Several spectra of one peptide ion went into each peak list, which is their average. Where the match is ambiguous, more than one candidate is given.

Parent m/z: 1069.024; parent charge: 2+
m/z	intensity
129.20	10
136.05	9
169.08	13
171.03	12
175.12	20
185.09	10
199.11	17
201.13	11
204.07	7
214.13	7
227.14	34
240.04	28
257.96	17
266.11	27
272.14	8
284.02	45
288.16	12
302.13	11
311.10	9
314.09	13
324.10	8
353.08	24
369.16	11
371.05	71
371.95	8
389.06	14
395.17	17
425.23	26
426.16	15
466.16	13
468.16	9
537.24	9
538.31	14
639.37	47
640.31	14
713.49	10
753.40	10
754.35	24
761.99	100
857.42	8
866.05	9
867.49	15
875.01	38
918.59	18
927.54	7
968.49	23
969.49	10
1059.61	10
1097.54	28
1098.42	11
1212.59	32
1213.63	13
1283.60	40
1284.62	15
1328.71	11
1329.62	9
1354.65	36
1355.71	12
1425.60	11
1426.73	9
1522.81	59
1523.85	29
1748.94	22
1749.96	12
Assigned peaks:
| m/z | ion |
|---|---|
| 175.12 | y1+ +R |
| 288.16 | y2+ +I |
| 425.23 | y3+ +H |
| 538.31 | y4+ +I |
| 639.37 | y5+ +T |
| 754.35 | y6+ +D |
| 867.49 | y7+ +I |
| 968.49 | y8+ +T |
| 1097.54 | y9+ +E |
| 1212.59 | y10+ +D |
| 1283.60 | y11+ +A |
| 1354.65 | y12+ +A |
| 1425.60 | y13+ +A |
| 713.49 | y13++ |
| 1522.81 | y14+ +P |
| 761.99 | y14++ |
| 1748.94 | y16+ +PE |
| 875.01 | y16++ |
| 918.59 | y17++ +S |
| 201.13 | b2+ +(ac)-AS |
| 302.13 | b3+ +T |
| 389.06 | b4+ +S |
| 204.07 | y3-H2O++ |
| 866.05 | y16-H2O++ |
| 284.02 | b3-H2O+ |
| 371.05 | b4-H2O+ |
| 468.16 | b5-H2O+ |
| 371.95 | b4-H2O+ iso1 |
| 640.31 | y5+ iso1 |
| 969.49 | y8+ iso1 |
| 1098.42 | y9+ iso1 |
| 1213.63 | y10+ iso1 |
| 1284.62 | y11+ iso1 |
| 1355.71 | y12+ iso1 |
| 1426.73 | y13+ iso1 |
| 1523.85 | y14+ iso1 |
| 1749.96 | y16+ iso1 |
Proposed sequence: (ac)-ASTSPEPAAADETIDTIHIR (almost certain)
Modifications: acetylation on the N-terminus
Elemental formula: C90H145N25O35
Intensity explained: 71%
Bonds covered: 17 of 19
Order not fixed by the main ion series: A1-S2, P5-E6

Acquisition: In terms of species, the sample is from Zea mays. Which fragmentation method? HCD. Fragments were measured at unit resolution, so match them within 0.5 m/z.